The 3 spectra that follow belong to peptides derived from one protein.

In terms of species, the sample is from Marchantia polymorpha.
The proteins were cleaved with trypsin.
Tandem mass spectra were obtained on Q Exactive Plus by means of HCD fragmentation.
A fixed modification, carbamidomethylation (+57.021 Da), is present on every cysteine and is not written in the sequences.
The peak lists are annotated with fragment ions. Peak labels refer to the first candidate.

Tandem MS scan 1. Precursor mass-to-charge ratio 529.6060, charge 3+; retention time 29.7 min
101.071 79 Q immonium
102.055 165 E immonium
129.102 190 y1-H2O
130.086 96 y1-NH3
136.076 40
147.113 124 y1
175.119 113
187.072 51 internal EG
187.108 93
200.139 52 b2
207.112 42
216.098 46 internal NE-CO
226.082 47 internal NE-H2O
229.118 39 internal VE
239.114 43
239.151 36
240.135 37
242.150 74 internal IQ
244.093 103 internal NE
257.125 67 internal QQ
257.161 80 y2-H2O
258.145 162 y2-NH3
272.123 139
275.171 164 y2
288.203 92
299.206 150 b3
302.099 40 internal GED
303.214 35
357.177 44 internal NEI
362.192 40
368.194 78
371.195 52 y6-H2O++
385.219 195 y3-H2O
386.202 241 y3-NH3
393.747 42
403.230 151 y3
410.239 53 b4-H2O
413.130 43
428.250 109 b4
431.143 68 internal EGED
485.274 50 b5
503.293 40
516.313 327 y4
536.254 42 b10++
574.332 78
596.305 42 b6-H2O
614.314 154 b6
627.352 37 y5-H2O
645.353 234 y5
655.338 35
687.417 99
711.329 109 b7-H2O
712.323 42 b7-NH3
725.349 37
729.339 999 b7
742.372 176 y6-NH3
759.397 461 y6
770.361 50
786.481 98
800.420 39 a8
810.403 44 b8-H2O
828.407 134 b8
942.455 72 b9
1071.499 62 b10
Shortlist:
#1 KAVEGEDVNEIQQK: 0.99

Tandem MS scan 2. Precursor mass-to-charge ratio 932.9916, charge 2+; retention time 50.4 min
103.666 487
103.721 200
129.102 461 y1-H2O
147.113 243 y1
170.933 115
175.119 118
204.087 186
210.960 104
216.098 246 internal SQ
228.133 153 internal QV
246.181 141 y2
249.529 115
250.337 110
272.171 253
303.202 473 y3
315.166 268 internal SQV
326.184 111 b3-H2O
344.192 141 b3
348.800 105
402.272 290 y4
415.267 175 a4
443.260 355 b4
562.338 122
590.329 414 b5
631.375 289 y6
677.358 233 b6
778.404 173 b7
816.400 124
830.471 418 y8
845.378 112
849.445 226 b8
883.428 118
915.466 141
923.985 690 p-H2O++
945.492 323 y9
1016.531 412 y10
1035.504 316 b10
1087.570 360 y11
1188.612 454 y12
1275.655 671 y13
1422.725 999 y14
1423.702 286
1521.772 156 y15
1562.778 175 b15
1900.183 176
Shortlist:
#1 KSQVFSTAADAQTQVGVK: 0.99

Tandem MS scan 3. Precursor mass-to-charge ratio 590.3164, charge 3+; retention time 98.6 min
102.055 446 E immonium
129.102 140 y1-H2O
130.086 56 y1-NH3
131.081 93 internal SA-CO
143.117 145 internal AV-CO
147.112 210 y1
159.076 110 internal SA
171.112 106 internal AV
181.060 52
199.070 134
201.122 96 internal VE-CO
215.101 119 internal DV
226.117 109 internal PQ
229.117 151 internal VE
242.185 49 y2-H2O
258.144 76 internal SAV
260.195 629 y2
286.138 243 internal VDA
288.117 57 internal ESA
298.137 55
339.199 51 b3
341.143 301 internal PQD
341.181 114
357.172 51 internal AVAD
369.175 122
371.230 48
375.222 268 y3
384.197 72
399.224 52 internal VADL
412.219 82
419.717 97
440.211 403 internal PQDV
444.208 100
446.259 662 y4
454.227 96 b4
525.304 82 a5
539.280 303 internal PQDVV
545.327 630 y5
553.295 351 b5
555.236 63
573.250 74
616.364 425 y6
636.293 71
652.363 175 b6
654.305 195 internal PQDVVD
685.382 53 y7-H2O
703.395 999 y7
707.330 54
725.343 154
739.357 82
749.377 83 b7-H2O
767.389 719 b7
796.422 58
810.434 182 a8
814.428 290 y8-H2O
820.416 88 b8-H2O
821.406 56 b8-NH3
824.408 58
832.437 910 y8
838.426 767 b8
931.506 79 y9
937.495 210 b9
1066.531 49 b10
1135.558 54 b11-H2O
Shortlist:
#1 LPQDVVDAVESAVADLK: 0.95

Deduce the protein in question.
Uncharacterized protein (AXG93_1962s1700, A0A176WF98).

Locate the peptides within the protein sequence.
KSQVFSTAADAQTQVGVK (480-497), LPQDVVDAVESAVADLK (615-631), KAVEGEDVNEIQQK (632-645).

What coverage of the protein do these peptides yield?
49 of the 690 residues, or 7%.